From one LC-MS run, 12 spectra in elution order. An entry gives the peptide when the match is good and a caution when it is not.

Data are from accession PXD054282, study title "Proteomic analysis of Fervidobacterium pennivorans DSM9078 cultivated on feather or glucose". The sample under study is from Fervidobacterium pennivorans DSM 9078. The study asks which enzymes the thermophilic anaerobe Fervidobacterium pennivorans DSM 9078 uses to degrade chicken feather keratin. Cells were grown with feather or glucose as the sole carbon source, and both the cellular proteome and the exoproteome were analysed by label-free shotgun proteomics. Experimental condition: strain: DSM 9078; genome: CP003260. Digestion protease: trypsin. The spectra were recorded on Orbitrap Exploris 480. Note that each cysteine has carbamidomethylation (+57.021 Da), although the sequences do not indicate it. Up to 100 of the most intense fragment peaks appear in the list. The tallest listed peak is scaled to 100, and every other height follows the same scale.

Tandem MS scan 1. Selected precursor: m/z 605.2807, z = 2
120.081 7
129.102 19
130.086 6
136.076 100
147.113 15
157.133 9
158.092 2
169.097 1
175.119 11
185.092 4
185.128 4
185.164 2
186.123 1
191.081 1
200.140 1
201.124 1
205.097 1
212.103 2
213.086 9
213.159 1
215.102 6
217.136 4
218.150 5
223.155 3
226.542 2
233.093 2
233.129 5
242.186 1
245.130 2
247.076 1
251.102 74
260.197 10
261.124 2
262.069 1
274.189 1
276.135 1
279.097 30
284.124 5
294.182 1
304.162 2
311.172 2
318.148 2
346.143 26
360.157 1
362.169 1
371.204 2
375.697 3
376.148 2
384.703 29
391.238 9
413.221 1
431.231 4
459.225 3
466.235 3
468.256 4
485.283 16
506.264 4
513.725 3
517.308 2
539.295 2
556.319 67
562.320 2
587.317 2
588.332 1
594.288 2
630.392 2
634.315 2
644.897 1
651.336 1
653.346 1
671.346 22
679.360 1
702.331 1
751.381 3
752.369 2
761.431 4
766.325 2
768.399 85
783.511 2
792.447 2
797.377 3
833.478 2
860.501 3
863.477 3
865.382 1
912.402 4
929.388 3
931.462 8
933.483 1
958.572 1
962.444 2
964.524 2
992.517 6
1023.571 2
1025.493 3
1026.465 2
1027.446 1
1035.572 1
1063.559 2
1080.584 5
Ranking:
- DYYPDAPNVR: high, 99%
Elemental formula: C54H76N14O18 | Monoisotopic mass: 1208.5462 Da | Precursor neutral mass: 1208.547 Da
Annotated peaks: 136.08: imm Y, 158.09: y1-17, 169.10: internal-AP, 175.12: y1, 185.09: internal-PD-28, 212.10: internal-PN, 213.09: internal-PD, 233.13: internal-YP-28, 251.10: a2, 261.12: internal-YP, 274.19: y2, 279.10: b2, 284.12: internal-PDA, 311.17: internal-PNV, 371.20: y3-17, 375.70: y7-18(2+), 376.15: internal-YPD, 384.70: y7(2+), 466.24: y8(2+), 468.26: y4-17, 485.28: y4, 539.30: y5-17, 556.32: y5, 594.29: internal-PDAPNV, 671.35: y6, 768.40: y7, 931.46: y8

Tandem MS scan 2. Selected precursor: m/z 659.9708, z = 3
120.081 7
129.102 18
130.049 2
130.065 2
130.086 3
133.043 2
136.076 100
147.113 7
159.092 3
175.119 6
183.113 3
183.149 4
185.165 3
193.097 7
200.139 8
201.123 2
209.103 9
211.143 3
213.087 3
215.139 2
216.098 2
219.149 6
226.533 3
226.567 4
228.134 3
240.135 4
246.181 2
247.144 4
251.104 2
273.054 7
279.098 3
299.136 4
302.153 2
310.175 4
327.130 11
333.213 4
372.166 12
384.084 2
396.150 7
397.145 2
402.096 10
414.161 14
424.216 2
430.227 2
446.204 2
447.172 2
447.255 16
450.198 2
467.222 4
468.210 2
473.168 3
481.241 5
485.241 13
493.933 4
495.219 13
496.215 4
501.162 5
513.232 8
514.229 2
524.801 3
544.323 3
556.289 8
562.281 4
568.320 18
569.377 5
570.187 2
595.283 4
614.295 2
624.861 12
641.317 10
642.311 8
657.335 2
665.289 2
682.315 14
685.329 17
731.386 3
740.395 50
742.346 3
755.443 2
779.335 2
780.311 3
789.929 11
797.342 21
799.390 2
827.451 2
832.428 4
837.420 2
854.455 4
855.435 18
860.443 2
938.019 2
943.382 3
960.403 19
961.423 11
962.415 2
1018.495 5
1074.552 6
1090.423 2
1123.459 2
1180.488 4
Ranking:
- AHYLAELGYYDSNGNYK: high, 99%
Elemental formula: C90H124N22O29 | Monoisotopic mass: 1976.8905 Da | Precursor neutral mass: 1976.891 Da
Annotated peaks: 129.10: y1-18, 130.09: y1-17, 136.08: imm Y, 147.11: y1, 209.10: b2, 251.10: internal-YD-28, 279.10: internal-YD, 310.18: y2, 372.17: b3, 424.22: y3, 481.24: y4, 556.29: b5, 595.28: y5, 657.34: a6, 665.29: y6-17, 682.32: y6, 685.33: b6, 779.34: y7-18, 780.31: y7-17, 797.34: y7, 837.42: b8-18, 855.44: b8, 943.38: y8-17, 960.40: y8, 1018.50: b9, 1123.46: y9, 1180.49: y10

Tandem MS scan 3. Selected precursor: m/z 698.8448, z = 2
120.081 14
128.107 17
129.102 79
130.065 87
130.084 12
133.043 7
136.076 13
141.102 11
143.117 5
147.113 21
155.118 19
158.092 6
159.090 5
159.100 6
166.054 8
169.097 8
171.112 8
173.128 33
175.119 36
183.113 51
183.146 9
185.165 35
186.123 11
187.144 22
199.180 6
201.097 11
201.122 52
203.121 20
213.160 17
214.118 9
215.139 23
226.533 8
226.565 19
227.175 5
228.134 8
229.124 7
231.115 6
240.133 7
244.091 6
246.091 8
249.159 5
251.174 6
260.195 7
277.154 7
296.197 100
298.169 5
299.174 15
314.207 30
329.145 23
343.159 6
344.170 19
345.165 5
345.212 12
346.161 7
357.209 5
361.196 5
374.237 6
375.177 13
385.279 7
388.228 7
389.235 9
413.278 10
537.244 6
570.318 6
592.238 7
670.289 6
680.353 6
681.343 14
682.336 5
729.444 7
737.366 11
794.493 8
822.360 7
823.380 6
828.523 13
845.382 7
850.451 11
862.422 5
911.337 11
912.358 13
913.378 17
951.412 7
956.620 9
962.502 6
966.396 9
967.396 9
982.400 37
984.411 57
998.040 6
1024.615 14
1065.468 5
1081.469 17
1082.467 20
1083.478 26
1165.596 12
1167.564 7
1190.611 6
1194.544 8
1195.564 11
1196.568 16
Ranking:
- VTLVANENYW[Dioxidation]R: very low, 30%
Precursor neutral mass: 1395.675 Da
Annotated peaks: 136.08: imm Y, 158.09: y1-17, 159.09: imm W, 173.13: a2, 175.12: y1, 183.11: b2-18, 201.12: b2, 296.20: b3-18, 314.21: b3, 375.18: y2-18, 385.28: a4, 413.28: b4, 670.29: y4, 913.38: y6, 966.40: y7-18, 967.40: y7-17, 984.41: y7, 1065.47: y8-18, 1083.48: y8, 1196.57: y9

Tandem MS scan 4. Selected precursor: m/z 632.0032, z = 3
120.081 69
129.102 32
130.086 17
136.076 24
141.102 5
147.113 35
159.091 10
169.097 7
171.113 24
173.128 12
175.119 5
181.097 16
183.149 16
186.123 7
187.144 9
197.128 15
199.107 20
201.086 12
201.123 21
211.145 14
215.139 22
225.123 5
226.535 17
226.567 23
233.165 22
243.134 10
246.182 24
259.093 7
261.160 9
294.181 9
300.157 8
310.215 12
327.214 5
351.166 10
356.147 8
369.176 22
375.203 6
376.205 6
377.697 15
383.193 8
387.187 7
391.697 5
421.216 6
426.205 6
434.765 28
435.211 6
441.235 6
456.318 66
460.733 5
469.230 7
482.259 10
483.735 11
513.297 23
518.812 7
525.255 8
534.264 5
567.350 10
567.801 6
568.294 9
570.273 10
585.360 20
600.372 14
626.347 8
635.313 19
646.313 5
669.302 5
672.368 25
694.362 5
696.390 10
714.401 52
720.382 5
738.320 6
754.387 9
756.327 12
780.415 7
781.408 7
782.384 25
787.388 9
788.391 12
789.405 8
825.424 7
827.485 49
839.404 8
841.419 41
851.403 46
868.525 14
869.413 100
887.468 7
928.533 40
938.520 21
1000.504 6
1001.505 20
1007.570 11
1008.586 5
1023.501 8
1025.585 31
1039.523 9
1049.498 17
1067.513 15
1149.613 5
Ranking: no confident match
Precursor neutral mass: 1892.988 Da

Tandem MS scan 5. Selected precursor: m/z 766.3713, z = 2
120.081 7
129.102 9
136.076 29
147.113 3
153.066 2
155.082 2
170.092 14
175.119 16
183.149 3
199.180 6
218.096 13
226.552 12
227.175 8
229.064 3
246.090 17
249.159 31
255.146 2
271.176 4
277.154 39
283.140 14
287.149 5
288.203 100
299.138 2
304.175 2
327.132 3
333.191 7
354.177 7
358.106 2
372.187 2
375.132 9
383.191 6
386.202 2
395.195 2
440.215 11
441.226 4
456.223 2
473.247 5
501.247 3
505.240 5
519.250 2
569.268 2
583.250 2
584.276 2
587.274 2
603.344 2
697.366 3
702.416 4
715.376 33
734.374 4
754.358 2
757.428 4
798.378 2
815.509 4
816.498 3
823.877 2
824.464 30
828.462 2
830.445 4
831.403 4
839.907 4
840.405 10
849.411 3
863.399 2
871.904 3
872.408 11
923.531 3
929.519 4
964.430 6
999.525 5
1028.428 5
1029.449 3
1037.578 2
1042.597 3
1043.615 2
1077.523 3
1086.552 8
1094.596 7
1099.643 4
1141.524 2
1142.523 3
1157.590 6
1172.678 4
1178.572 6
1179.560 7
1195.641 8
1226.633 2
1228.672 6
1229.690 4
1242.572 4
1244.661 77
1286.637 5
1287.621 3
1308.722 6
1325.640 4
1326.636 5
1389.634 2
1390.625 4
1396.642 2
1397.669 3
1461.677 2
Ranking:
- NMEASGNIPLGDWK: fairly high, 90%
Elemental formula: C66H102N18O22S | Monoisotopic mass: 1530.7137 Da | Precursor neutral mass: 1530.728 Da
Annotated peaks: 129.10: y1-18, 147.11: y1, 218.10: a2, 229.06: b2-17, 246.09: b2, 333.19: y2, 358.11: b3-17, 375.13: b3, 505.24: y4, 697.37: y6-18, 715.38: y6, 828.46: y7, 999.53: y9, 1086.55: y10, 1157.59: y11, 1286.64: y12

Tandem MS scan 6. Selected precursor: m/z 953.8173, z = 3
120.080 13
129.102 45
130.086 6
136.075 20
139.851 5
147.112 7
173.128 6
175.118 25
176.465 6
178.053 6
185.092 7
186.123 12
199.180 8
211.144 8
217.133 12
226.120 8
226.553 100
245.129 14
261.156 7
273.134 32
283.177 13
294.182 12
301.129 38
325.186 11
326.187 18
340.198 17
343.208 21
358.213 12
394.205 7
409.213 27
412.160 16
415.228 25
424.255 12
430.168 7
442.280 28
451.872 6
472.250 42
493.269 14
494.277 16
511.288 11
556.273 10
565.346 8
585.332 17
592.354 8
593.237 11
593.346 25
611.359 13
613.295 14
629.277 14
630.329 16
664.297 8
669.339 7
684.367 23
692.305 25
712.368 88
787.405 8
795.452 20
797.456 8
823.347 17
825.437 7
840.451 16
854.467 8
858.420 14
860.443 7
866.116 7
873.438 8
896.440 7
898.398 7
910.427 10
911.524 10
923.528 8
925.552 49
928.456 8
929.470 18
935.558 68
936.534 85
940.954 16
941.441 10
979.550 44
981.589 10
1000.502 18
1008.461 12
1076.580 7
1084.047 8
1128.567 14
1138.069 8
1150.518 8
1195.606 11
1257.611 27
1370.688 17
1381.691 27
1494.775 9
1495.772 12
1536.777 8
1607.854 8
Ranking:
- HYEYVMGKPFILGETDPSPIIGPGKN: high, 99%
Elemental formula: C132H199N31O38S | Monoisotopic mass: 2858.4313 Da | Precursor neutral mass: 2858.430 Da
Annotated peaks: 120.08: imm F, 136.08: imm Y, 261.16: y2, 273.13: a2, 283.18: internal-GKP, 301.13: b2, 325.19: internal-IGPG, 340.20: internal-GPGK, 358.21: internal-PFI, 412.16: b3-18, 415.23: y4, 430.17: b3, 472.25: y5, 585.33: y6, 593.24: b4, 692.31: b5, 823.35: b6, 940.95: b16(2+), 979.55: y10, 1008.46: b8, 1076.58: y11-18, 1138.07: b20(2+), 1381.69: y14, 1494.78: y15, 1495.77: y15 M+1, 1607.85: y16

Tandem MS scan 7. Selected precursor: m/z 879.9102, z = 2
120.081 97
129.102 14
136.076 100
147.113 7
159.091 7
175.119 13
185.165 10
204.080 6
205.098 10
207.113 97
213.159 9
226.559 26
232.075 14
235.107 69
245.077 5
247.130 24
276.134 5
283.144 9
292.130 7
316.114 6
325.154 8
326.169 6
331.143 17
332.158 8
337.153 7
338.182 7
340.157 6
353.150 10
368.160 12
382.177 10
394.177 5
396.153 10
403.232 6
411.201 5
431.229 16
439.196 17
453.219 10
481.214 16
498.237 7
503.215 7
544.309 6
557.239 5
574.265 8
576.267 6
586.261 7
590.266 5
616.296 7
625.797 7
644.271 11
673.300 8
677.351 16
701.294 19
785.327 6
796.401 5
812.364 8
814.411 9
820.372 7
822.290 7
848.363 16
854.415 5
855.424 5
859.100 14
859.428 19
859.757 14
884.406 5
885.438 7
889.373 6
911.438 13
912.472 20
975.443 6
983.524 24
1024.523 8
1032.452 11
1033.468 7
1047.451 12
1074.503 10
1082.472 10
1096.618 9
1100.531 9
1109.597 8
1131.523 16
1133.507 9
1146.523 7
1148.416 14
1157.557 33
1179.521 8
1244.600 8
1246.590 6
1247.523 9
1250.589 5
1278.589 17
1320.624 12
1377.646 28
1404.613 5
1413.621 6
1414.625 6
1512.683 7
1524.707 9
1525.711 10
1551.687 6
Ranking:
- AYFGYGSQAHPSFVID: high, 99%
Elemental formula: C83H111N19O24 | Monoisotopic mass: 1757.8049 Da | Precursor neutral mass: 1757.806 Da
Annotated peaks: 120.08: imm F, 136.08: imm Y, 185.17: internal-VI-28, 205.10: internal-FG, 207.11: a2, 213.16: internal-VI, 235.11: b2, 247.13: y2, 332.16: internal-PSF, 368.16: internal-YFG, 382.18: b3, 411.20: a4, 431.23: internal-PSFV, 439.20: b4, 544.31: internal-PSFVI, 590.27: b11(2+), 677.35: y6, 796.40: y7-18, 814.41: y7, 885.44: y8, 1082.47: b10, 1100.53: y10, 1157.56: y11, 1179.52: b11, 1320.62: y12, 1377.65: y13, 1413.62: b13, 1414.63: b13 M+1, 1512.68: b14, 1524.71: y14, 1525.71: y14 M+1

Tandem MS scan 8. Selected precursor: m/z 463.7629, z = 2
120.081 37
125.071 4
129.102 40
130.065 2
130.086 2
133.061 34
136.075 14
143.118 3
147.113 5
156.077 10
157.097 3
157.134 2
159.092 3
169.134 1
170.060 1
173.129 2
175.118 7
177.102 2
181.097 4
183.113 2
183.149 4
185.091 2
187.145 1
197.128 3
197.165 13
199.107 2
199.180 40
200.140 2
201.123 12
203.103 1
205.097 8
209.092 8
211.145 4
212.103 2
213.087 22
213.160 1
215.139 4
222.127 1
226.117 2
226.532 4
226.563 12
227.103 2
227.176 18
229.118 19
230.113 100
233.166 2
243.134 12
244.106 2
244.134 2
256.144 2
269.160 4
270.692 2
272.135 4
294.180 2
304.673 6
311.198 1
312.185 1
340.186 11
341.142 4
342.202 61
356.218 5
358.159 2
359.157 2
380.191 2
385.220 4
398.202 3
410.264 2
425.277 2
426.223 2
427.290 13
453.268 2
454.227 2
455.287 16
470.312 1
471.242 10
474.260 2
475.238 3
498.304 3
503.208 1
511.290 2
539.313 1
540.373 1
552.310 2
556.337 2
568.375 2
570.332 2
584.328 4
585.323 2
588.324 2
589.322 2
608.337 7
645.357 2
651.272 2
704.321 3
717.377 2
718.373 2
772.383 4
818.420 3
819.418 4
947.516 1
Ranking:
- LIDIIEPN: high, 98%
Elemental formula: C42H71N9O14 | Monoisotopic mass: 925.5120 Da | Precursor neutral mass: 925.511 Da
Annotated peaks: 133.06: y1, 199.11: internal-EP-28, 199.18: a2, 201.12: internal-ID-28, 209.09: internal-EP-18, 212.10: y2-18, 213.09: y2-17, 215.14: internal-IE-28, 227.10: internal-EP, 227.18: b2, 229.12: internal-ID, 230.11: y2, 243.13: internal-IE, 340.19: internal-IEP, 341.14: y3-18, 342.20: b3, 356.22: internal-IIE, 359.16: y3, 427.29: a4, 453.27: internal-IIEP, 454.23: y4-18, 455.29: b4, 471.24: internal-DIIE, 540.37: a5, 568.38: b5, 585.32: y5

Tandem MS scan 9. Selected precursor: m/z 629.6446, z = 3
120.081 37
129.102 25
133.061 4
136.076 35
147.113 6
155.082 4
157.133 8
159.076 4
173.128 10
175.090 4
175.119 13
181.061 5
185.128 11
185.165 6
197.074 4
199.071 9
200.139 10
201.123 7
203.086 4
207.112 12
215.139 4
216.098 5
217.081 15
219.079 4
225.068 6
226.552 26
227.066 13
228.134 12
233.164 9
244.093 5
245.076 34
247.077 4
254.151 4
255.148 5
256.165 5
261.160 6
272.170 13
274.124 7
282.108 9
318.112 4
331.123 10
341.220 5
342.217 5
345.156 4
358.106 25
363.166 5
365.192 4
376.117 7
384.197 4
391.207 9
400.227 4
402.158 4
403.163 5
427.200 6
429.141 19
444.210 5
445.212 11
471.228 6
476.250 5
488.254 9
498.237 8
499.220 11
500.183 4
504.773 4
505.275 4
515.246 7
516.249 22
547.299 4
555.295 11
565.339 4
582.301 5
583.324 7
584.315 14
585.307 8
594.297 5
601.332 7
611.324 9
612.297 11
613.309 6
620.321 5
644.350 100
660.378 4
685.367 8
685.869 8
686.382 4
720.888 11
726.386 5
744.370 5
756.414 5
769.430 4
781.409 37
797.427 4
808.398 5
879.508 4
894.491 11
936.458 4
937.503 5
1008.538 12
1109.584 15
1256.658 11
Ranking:
- EDMAALFTNLHPFQPR: high, 99%
Elemental formula: C85H127N23O24S | Monoisotopic mass: 1885.9145 Da | Precursor neutral mass: 1885.912 Da
Annotated peaks: 120.08: imm F, 157.13: internal-AL-28, 175.09: internal-MA-28, 175.12: y1, 185.13: internal-AL, 200.14: internal-NL-28, 203.09: internal-MA, 216.10: internal-TN, 217.08: a2, 219.08: internal-DM-28, 227.07: b2-18, 228.13: internal-NL, 233.16: internal-LF-28, 245.08: b2, 247.08: internal-DM, 255.15: y2-17, 256.17: internal-AAL, 261.16: internal-LF, 272.17: y2, 274.12: internal-MAA, 318.11: internal-DMA, 345.16: internal-FTN-18, 358.11: b3-18, 363.17: internal-FTN, 365.19: internal-NLH, 376.12: b3, 391.21: y6(2+), 400.23: y3, 429.14: b4-18, 476.25: internal-LFTN, 500.18: b5-18, 504.77: y8(2+), 505.28: y8(2+) M+1, 547.30: y4, 555.30: y9(2+), 620.32: y10-17(2+), 644.35: y5, 685.37: y11(2+), 685.87: y11(2+) M+1, 720.89: y12(2+), 756.41: y13(2+), 781.41: y6, 894.49: y7, 1008.54: y8, 1109.58: y9, 1256.66: y10

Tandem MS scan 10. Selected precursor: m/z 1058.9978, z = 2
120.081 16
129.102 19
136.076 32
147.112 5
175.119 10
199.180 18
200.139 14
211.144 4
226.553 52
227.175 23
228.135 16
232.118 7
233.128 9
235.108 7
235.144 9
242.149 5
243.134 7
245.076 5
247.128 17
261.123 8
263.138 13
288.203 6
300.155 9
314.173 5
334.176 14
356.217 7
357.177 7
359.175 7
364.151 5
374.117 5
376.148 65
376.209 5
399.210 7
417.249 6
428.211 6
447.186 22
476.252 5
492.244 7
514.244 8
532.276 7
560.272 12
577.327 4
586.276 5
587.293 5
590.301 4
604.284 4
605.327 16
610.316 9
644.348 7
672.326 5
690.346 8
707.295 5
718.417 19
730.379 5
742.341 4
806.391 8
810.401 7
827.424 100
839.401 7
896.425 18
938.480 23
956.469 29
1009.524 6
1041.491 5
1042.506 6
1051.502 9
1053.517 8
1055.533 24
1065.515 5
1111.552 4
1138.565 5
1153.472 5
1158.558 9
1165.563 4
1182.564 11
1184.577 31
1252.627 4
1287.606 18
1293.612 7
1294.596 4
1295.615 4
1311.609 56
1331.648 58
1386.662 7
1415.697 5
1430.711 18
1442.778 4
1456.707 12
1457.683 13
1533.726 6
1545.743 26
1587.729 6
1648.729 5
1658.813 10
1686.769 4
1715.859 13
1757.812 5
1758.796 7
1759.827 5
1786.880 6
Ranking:
- KYAEILGYDEEPYDALLD: high, 99%
Elemental formula: C97H141N19O34 | Monoisotopic mass: 2115.9888 Da | Precursor neutral mass: 2115.981 Da
Annotated peaks: 136.08: imm Y, 247.13: y2, 492.24: b4, 605.33: b5, 718.42: b6, 806.39: y7, 938.48: b8, 1053.52: b9, 1182.56: b10, 1293.61: b11-18, 1294.60: b11-17, 1311.61: b11, 1686.77: b14, 1757.81: b15

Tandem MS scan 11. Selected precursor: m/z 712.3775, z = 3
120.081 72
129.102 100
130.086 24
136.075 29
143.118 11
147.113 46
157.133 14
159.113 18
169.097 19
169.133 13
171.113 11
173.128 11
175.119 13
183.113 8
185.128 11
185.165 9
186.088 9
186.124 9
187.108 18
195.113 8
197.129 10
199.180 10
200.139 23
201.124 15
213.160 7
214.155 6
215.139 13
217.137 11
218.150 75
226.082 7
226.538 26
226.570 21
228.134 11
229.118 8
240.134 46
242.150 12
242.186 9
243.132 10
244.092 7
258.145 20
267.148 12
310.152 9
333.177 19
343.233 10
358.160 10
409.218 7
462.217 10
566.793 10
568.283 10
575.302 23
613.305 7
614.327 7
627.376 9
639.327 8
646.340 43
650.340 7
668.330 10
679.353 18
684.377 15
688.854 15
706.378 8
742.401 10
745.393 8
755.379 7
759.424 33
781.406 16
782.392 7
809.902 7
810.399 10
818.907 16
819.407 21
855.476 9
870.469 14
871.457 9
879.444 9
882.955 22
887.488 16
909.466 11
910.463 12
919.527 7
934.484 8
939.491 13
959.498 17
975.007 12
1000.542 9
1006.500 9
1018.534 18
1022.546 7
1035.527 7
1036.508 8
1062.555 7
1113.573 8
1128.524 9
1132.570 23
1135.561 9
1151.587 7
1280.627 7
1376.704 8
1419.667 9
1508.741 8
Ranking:
- VSALKQDIEELQIALEDAK with a sodium ion in place of a proton (+21.982 Da); the site is not settled: fairly high, 90%
Precursor neutral mass: 2134.111 Da
Annotated peaks: 129.10: y1-18, 130.09: y1-17, 147.11: y1, 157.13: internal-AL-28, 159.11: a2, 169.10: b2-18, 185.13: internal-AL, 187.11: b2, 200.14: y2-18, 201.12: y2-17, 214.16: internal-LQ-28, 215.14: internal-IE-28, 218.15: y2, 229.12: internal-DI, 240.13: b3-18, 242.15: internal-LQ, 242.19: internal-LK, 243.13: internal-IE, 244.09: internal-QD, 258.15: b3, 333.18: y3, 358.16: internal-DIE, 462.22: y4, 568.28: b10(2+), 575.30: y5, 627.38: b6, 646.34: y6, 650.34: y17(3+), 679.35: y18(3+), 688.85: b12(2+), 706.38: p-18(3+), 742.40: b7, 745.39: b13(2+), 759.42: y7, 809.90: y14-18(2+), 810.40: y14-17(2+), 818.91: y14(2+), 819.41: y14(2+) M+1, 870.47: y8-17, 882.96: y15(2+), 887.49: y8, 939.49: y16(2+), 959.50: b17(2+), 975.01: y17(2+), 1018.53: y18(2+), 1135.56: b10, 1151.59: y10, 1280.63: y11, 1376.70: b12, 1508.74: y13

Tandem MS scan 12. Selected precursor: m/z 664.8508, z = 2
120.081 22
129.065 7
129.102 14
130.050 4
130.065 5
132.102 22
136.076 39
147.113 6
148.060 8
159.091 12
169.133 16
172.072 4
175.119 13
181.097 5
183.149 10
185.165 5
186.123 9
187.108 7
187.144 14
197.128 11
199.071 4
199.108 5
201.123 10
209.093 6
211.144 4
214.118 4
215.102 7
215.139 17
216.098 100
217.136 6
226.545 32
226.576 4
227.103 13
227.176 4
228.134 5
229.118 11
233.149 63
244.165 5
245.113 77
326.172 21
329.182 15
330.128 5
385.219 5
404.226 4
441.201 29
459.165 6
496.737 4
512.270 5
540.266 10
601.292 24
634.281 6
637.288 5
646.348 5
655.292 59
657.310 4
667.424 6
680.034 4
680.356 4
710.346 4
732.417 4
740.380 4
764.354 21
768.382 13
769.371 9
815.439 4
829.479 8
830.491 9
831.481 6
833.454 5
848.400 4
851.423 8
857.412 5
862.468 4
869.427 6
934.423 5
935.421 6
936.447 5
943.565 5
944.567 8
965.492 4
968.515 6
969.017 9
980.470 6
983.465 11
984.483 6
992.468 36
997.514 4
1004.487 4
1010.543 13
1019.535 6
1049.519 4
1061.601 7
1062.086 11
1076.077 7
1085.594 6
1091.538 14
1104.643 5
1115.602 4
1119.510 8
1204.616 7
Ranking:
- TNIPVEDVDITL: high, 99%
Elemental formula: C58H97N13O22 | Monoisotopic mass: 1327.6871 Da | Precursor neutral mass: 1327.687 Da
Annotated peaks: 132.10: y1, 199.07: b2-17, 215.14: y2-18, 216.10: b2, 233.15: y2, 326.17: internal-PVE, 329.18: b3, 330.13: internal-DVD, 540.27: internal-PVEDV, 655.29: internal-PVEDVD, 769.37: b7, 983.47: b9